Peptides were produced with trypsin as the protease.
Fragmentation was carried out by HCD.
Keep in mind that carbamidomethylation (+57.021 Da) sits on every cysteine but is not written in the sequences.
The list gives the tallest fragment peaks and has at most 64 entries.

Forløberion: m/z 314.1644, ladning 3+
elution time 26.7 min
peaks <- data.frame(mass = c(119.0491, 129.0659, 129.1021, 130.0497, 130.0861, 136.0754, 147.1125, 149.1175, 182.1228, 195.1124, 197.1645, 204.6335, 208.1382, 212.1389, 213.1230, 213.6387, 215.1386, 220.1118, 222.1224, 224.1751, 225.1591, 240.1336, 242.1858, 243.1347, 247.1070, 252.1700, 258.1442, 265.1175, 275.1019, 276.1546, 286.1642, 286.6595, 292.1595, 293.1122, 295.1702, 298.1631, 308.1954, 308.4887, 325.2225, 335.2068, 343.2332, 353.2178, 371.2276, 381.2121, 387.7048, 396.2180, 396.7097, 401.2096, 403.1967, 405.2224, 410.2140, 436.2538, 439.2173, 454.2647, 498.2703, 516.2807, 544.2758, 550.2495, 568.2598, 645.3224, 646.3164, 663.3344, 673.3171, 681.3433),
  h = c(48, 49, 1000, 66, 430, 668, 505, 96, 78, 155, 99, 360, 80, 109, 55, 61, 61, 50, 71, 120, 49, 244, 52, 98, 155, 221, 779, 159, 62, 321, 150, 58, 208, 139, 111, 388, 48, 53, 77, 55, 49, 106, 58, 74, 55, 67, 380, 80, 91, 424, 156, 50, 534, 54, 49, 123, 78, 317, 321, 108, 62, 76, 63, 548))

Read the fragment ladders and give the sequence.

The precursor ion (m/z 314.1644, charge 3+) has a neutral mass of 939.471 Da.

y ions: C-terminus first, starting mass water plus a proton (19.018):
y1 147.1125: +128.0947 = K
y2 276.1546: +129.0421 = E
y3 439.2173: +163.0627 = Y
y4 568.2598: +129.0425 = E
y5 681.3433: +113.0835 = L/I
From the final y ion to the full peptide (MH+): 259.14 = a gap that may be K + M (this step gives no order)

That gives <gap 259.14>LEYEK; these steps do not settle the rest. Leu and Ile weigh the same, so both are written L.

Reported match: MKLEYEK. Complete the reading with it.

MK weighs 259.135, for the gap of 259.14.
The peptide's calculated mass is 939.474 Da.

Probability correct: 99%
Fragment annotation: y1-H2O (129.10) | y2-H2O (258.14) | imm Y (136.08) | y5 (681.34) | y3 (439.22) | y1 (147.11) | y1-NH3 (130.09) | y6++ (405.22) | y6-NH3++ (396.71) | y4 (568.26) | y2 (276.15) | y4-H2O (550.25) | internal EY-CO (265.12) | internal EY (293.11) | internal KLE-H2O (353.22) | internal LE (243.13) | y5-H2O (663.33) | y6-H2O++ (396.22) | internal EY-H2O (275.10) | internal LE-CO (215.14) | internal KLE (371.23) | precursor-NH3+++ (308.49) | internal KL (242.19) | y3++ (220.11)